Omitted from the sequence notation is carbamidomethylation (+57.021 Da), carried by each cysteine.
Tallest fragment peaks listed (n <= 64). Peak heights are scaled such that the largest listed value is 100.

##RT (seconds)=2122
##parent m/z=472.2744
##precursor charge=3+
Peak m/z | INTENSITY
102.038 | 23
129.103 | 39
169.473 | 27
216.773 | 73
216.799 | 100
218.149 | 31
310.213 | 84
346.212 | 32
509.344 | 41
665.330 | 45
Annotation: {"218.149": "y2", "346.212": "y4", "665.330": "y7", "509.344": "b5", "129.103": "y1-H2O", "310.213": "PVL internal"}
Best match: KAPVLIQTSMGAAK
Conf.: fairly confident
PTMs: none | Elemental formula: C62H111N17O18S | Monoisotopic mass: 1413.8014 Da | Share of listed intensity explained: 55% | Cleavages seen: 4 of 13 | Precursor neutral mass: 1413.801 Da | Residues the ladder does not order: K1-L5, I6-Q7, T8-M10, G11-A12, A13-K14

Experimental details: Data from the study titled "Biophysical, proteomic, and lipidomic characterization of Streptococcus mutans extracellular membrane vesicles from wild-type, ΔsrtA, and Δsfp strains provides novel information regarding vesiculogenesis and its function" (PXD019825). The sample analysed here came from Streptococcus mutans serotype C. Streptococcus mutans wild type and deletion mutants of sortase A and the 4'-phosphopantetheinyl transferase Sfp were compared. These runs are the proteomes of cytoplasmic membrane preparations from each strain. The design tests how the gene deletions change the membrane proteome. Bligh and Dyer protein extraction, trypsin/Lys-C digestion, nanoLC on C18 with a 260 min gradient, Q Exactive HF Orbitrap, label-free, data-dependent acquisition. The sample: material: cytoplasmic membrane; medium: Terleckyj defined medium; genotype: srtA deletion. Proteolysis: trypsin. Mass spectrometer used: Q Exactive HF.